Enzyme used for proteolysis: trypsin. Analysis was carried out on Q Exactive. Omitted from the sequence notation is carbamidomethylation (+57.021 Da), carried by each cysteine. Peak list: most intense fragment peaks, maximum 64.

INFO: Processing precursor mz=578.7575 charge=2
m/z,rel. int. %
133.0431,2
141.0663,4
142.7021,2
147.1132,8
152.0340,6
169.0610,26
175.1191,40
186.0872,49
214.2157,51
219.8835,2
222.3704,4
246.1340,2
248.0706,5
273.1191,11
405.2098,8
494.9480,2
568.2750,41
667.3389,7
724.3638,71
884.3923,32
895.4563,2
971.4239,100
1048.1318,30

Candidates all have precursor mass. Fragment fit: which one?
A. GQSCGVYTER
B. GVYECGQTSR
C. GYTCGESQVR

Candidate A. How many b and y ions match? 9 for A, 1 for B and 1 for C.

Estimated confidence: 99%
Peaks accounted for: 175.12 (y1 +R), 405.21 (y3 +TE), 568.28 (y4 +Y), 667.34 (y5 +V), 724.36 (y6 +G), 884.39 (y7 +C), 971.42 (y8 +S), 186.09 (b2 +GQ), 273.12 (b3 +S), 169.06 (b2-NH3), 248.07 (SC internal), 133.04 (imm(C(cam)))